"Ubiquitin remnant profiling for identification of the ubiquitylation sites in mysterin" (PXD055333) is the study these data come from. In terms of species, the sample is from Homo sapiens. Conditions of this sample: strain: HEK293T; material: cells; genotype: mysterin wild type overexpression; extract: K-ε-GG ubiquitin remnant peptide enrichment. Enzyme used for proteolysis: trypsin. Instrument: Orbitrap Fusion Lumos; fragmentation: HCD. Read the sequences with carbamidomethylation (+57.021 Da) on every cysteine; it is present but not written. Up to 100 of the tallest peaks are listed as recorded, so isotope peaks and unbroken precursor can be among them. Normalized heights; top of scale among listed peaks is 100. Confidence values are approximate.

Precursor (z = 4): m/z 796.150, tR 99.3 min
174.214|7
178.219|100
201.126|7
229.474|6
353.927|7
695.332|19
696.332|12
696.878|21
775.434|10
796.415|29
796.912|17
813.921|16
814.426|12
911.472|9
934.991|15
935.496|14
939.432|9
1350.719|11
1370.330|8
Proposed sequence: PPEEEIPFCTLK[+114.0429]SFPAAIEHTIQWAR
Confidence: about even, 60%
Peaks accounted for: 695.332 = b6, 696.332 = b6 13C, 696.878 = y12++, 813.921 = y14++, 814.426 = y14++ 13C, 911.472 = y7, 934.991 = y15++, 935.496 = y15++ 13C, 939.432 = b8